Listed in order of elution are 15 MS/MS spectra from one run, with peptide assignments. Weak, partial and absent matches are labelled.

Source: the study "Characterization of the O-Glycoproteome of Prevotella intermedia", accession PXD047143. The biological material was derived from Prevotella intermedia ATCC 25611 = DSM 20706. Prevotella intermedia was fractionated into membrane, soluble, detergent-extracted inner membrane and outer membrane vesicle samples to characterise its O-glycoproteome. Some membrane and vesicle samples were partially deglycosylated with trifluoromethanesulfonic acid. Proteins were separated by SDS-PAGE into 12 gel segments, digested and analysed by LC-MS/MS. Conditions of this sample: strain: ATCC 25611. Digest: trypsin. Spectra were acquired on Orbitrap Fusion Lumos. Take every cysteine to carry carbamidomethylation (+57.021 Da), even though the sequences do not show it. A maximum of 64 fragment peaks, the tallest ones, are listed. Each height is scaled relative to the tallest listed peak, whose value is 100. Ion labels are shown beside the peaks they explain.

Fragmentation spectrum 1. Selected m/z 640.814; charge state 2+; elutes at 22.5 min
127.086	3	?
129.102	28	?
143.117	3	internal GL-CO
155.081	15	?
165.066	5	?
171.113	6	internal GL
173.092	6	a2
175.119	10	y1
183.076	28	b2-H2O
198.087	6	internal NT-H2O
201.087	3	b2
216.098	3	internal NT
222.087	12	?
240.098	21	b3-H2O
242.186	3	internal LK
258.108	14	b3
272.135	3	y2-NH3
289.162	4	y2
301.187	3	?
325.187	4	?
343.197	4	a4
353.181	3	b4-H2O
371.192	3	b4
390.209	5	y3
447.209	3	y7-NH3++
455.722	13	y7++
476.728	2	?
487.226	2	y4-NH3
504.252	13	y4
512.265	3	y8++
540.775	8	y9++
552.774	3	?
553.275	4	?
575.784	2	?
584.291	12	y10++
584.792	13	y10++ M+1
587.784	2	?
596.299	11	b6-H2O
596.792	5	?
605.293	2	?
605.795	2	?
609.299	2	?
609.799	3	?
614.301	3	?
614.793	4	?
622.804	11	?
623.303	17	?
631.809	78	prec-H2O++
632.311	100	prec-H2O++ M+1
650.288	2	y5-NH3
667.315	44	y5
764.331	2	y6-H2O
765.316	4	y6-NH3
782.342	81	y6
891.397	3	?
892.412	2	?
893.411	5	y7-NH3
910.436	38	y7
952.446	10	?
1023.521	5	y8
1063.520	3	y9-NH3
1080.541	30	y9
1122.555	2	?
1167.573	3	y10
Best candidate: (+42.01)-ASGLKDYNTNR
Assignment confidence: 0.90
Calculated monoisotopic mass: 1279.6157 Da; Share of listed intensity explained: 80%; Cleavages seen: 10 of 10

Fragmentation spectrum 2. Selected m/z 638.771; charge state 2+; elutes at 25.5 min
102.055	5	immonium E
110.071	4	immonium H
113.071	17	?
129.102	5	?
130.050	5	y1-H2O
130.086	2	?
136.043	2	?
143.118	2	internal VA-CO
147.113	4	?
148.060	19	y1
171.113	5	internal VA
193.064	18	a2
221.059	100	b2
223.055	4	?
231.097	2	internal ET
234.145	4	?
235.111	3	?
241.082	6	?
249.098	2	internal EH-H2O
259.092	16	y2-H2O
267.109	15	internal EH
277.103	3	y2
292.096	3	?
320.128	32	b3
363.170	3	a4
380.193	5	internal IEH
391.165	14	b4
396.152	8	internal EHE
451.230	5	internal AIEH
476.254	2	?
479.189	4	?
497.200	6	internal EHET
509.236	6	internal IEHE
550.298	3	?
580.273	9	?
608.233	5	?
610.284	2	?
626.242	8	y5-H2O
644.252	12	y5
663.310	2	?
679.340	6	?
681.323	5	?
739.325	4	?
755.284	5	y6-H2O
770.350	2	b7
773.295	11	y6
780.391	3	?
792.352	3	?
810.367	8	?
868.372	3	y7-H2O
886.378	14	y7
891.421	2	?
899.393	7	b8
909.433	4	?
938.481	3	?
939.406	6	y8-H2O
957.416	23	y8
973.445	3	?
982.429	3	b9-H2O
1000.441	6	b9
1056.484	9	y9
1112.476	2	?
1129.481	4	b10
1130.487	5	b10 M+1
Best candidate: GM(+31.99)VAIEHETEE
Assignment confidence: 0.85
Other contenders: anything else [0.15]
Calculated monoisotopic mass: 1275.5289 Da; Share of listed intensity explained: 76%; Cleavages seen: 9 of 10; Protein match: Large ribosomal subunit protein bL32 (rpmF, A0A0T7AMZ8)

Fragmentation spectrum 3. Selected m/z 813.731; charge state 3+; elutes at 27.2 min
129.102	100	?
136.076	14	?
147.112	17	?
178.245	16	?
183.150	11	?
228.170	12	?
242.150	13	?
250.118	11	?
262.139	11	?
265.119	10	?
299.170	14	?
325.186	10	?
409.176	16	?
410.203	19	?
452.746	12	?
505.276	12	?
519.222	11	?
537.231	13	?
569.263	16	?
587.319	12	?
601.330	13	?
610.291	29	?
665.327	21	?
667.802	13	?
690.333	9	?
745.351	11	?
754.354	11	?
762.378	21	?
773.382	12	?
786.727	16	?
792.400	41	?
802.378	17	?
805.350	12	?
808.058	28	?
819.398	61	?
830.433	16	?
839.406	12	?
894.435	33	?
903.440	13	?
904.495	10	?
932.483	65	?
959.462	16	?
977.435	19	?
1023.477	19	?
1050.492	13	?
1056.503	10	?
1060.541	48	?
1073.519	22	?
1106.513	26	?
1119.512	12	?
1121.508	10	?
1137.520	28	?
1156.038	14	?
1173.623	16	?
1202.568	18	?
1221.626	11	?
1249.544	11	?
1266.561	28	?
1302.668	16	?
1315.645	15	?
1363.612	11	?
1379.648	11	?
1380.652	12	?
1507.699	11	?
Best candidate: not identified

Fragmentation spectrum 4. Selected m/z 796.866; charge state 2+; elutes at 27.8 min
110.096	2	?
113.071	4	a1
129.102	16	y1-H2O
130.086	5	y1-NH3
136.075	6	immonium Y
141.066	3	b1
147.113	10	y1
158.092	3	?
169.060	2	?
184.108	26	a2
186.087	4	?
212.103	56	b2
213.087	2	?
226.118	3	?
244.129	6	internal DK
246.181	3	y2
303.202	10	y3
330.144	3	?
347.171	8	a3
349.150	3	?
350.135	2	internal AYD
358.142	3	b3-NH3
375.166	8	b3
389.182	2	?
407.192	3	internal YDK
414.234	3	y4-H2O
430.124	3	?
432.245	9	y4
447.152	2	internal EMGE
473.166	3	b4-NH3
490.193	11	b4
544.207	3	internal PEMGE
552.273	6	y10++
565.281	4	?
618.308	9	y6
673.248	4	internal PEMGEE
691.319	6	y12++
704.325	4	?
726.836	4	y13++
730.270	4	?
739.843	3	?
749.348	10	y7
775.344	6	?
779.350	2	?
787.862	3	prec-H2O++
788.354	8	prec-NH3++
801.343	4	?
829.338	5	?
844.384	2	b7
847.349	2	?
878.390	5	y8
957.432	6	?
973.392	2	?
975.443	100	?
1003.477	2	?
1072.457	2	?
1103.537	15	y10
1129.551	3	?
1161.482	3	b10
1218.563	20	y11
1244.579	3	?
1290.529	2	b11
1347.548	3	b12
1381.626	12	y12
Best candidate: (+26.02)-NAYDKPEMGEEGVK
Assignment confidence: 0.75
Other contenders: anything else [0.25]

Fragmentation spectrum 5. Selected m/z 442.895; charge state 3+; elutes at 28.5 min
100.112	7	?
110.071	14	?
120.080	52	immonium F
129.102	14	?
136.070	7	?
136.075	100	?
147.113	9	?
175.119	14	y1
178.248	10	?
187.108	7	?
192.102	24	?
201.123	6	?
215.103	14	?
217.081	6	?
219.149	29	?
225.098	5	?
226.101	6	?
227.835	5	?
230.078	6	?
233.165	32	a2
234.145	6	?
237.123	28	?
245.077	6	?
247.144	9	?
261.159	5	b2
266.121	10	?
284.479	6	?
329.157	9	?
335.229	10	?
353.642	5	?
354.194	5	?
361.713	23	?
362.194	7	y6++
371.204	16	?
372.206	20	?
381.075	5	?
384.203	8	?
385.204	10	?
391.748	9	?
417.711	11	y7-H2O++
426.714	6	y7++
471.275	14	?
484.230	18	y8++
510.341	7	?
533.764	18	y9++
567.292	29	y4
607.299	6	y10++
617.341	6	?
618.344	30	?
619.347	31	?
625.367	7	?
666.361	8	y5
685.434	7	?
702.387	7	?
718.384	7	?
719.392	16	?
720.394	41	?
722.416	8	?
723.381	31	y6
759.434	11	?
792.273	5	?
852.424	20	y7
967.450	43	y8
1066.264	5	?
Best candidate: IFVDEGVTM(+31.99)KR
Assignment confidence: 0.90
Calculated monoisotopic mass: 1325.6649 Da; Share of listed intensity explained: 31%; Cleavages seen: 8 of 10; Protein match: Large ribosomal subunit protein uL22 (rplV, A0A0H5B632)

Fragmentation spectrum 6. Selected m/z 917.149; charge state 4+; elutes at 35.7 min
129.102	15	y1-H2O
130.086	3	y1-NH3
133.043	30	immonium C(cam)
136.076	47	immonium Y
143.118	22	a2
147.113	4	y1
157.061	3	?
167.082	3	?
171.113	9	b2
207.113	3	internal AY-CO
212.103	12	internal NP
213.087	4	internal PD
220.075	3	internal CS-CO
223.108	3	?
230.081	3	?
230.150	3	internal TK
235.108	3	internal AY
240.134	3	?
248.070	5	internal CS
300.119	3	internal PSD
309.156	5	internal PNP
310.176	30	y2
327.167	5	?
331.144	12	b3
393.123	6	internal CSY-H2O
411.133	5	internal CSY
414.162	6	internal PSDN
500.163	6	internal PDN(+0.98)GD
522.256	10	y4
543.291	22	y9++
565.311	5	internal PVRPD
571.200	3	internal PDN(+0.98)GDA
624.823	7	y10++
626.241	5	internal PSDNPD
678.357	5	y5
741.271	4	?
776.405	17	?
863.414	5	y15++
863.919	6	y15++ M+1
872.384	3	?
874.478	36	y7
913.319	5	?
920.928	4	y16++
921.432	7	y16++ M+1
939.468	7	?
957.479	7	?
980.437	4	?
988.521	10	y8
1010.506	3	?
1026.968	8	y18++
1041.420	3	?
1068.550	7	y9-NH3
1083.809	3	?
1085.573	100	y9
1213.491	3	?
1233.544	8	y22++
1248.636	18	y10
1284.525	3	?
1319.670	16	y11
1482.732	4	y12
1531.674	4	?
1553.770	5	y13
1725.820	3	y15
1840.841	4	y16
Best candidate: GLCSYM(+15.99)GDATKPSDNPDN(+0.98)GDAYAYPNPVRPDYK
Assignment confidence: 0.98
Calculated monoisotopic mass: 3664.5722 Da; Share of listed intensity explained: 86%; Cleavages seen: 17 of 32

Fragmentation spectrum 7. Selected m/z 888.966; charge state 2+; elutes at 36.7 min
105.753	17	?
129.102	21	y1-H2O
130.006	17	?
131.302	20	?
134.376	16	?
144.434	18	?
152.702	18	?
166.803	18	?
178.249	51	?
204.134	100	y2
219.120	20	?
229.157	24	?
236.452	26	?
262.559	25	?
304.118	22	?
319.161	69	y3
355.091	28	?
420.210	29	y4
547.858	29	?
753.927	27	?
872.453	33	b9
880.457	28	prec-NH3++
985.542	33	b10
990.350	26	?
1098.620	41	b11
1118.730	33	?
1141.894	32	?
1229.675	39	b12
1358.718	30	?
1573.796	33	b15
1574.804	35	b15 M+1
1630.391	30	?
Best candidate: RNTLSVSGGLLMQTN(+0.98)GK
Assignment confidence: 0.90
Calculated monoisotopic mass: 1775.9200 Da; Share of listed intensity explained: 47%; Cleavages seen: 7 of 16

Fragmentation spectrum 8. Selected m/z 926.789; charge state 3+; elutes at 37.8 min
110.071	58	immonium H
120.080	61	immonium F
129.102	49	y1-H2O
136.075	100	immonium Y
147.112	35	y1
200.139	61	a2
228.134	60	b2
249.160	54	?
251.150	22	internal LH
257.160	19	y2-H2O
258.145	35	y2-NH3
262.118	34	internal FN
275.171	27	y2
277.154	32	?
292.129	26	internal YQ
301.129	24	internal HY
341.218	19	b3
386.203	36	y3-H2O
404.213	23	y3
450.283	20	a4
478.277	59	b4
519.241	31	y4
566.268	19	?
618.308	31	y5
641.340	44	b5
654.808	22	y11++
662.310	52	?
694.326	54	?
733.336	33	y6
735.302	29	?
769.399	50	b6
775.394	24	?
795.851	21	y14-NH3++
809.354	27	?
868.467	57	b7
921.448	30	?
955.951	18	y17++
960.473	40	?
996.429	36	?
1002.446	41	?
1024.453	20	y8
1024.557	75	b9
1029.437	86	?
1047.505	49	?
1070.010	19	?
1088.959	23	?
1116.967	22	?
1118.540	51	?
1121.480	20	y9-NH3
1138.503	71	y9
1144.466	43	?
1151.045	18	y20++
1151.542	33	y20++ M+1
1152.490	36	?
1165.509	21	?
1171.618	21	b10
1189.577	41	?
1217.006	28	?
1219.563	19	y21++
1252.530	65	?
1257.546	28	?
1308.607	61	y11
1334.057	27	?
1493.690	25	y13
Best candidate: NLLHYQVGVFNGQGINM(+31.99)KDVDEQK
Assignment confidence: 0.90
Calculated monoisotopic mass: 2777.3443 Da; Share of listed intensity explained: 60%; Cleavages seen: 18 of 23

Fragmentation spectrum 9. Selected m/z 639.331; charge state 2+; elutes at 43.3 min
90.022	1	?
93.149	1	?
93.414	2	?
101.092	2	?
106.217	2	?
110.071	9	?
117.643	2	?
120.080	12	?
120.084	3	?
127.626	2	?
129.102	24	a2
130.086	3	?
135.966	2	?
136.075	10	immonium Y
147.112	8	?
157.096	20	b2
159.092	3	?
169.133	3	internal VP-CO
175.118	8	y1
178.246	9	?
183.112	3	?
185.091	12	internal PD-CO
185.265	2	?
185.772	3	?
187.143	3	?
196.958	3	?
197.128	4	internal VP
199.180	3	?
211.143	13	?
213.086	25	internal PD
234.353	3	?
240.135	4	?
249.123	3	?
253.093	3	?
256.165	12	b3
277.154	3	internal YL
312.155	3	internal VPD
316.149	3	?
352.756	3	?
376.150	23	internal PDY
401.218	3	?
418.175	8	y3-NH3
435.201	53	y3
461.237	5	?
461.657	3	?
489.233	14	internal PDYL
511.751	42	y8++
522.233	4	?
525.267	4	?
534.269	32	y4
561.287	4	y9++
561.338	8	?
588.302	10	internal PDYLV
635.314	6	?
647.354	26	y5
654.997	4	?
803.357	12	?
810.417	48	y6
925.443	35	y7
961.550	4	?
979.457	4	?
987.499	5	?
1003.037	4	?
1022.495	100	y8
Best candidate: GVVPDYLVPM(+31.99)R
Assignment confidence: 0.90
Calculated monoisotopic mass: 1276.6486 Da; Share of listed intensity explained: 75%; Cleavages seen: 8 of 10

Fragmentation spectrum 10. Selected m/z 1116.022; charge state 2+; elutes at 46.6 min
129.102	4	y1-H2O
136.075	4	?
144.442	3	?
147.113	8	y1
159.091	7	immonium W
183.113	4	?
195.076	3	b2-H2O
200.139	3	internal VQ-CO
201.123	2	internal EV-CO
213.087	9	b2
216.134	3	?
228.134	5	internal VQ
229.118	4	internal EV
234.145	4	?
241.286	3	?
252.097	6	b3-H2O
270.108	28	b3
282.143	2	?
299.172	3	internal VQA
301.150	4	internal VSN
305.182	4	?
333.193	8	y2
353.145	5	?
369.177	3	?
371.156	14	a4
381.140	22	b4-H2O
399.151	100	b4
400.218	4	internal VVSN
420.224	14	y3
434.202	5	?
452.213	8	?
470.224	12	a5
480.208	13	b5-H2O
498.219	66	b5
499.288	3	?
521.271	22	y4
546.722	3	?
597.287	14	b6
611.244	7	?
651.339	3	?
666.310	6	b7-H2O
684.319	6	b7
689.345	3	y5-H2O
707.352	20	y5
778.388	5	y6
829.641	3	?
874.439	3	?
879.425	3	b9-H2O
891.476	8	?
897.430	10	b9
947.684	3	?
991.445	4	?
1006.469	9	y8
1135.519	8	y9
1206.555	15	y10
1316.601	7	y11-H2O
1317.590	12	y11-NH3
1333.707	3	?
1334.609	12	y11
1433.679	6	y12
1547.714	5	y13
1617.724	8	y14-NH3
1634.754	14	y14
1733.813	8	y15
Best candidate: (+26.02)-EGGEVVSNVQAENNAWTSWK
Assignment confidence: 0.85
Other contenders: anything else [0.15]
Calculated monoisotopic mass: 2230.0291 Da; Share of listed intensity explained: 86%; Cleavages seen: 17 of 19

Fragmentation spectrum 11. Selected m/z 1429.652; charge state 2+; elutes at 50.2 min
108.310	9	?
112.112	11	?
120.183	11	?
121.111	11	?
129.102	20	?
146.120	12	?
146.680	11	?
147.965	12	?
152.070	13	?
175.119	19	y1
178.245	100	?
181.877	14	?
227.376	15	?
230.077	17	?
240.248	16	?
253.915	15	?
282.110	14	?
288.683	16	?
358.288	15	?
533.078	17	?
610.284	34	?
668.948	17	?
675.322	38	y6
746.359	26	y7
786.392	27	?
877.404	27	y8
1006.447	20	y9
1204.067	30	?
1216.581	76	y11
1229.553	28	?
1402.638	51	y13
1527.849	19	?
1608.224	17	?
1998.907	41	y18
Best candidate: LMELEENPLEEQGEPIEMASPCGVR as its M+1 isotope
Assignment confidence: 0.75
Other contenders: LMELEEN(+0.98)PLEEQGEPIEMASPCGVR [0.15]
The extra dalton could be deamidation or an isotope peak.

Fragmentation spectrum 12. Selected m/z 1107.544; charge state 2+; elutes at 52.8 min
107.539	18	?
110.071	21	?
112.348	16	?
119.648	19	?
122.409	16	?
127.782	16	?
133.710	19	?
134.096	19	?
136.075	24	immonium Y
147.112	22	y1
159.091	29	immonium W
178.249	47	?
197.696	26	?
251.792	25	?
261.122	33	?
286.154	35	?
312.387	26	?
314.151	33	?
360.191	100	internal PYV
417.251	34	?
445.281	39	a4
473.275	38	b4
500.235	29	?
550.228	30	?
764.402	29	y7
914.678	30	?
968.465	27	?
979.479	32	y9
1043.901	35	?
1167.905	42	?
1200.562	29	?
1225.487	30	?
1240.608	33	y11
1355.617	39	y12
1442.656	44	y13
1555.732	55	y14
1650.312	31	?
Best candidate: IPYVWISN(+0.98)NFTNTGIQMSK
Assignment confidence: 0.80
Other contenders: IPYVWISNN(+0.98)FTNTGIQMSK [0.05]
The fragments leave the site open.

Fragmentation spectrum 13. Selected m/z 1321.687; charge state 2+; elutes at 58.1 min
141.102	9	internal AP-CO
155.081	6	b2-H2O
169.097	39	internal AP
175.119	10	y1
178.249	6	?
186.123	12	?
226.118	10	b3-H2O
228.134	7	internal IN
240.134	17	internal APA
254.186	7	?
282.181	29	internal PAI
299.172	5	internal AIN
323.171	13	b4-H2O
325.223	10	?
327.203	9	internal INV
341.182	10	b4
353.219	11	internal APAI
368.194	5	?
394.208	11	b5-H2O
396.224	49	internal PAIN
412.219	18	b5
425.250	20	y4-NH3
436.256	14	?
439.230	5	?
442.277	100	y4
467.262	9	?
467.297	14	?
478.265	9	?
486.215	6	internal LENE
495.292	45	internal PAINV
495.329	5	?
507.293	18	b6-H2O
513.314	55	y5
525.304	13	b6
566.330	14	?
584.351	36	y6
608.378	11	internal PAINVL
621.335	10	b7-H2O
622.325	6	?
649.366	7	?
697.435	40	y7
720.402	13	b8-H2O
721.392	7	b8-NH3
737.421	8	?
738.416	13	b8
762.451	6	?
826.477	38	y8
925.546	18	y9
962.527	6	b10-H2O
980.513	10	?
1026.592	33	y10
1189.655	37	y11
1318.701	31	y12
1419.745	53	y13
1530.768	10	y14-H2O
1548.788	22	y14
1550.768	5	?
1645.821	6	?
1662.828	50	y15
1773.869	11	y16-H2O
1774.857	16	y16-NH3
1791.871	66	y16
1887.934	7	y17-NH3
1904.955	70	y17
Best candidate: ATAPAINVLENETEYTVELAAPGLR
Assignment confidence: 0.99
Calculated monoisotopic mass: 2641.3599 Da; Share of listed intensity explained: 87%; Cleavages seen: 18 of 24

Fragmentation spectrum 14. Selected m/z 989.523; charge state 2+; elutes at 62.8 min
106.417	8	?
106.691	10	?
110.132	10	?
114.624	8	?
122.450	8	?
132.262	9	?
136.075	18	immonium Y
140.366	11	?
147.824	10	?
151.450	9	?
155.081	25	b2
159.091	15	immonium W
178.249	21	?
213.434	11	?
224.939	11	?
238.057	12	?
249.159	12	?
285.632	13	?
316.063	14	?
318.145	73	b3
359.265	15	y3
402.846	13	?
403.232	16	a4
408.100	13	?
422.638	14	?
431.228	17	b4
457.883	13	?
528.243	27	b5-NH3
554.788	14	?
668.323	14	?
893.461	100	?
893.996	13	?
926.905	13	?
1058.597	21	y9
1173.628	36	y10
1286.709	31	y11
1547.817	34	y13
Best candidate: PGYINFLDALNSWQLVK
Assignment confidence: 0.90
Calculated monoisotopic mass: 1977.0360 Da; Share of listed intensity explained: 46%; Cleavages seen: 7 of 16

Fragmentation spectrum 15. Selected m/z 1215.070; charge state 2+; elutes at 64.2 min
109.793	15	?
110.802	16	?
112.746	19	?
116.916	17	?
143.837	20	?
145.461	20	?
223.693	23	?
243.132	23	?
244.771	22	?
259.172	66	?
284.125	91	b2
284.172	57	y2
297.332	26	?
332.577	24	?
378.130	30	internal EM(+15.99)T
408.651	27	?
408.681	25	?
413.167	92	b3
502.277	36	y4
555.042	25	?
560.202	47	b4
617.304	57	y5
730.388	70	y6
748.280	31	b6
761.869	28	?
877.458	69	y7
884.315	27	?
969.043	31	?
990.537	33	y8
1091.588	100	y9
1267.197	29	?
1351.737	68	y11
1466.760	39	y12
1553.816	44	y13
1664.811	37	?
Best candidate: (+26.02)-EQEM(+15.99)TSQSDFITLFIDAFHK
Assignment confidence: 0.90
Calculated monoisotopic mass: 2428.1257 Da; Share of listed intensity explained: 62%; Cleavages seen: 14 of 19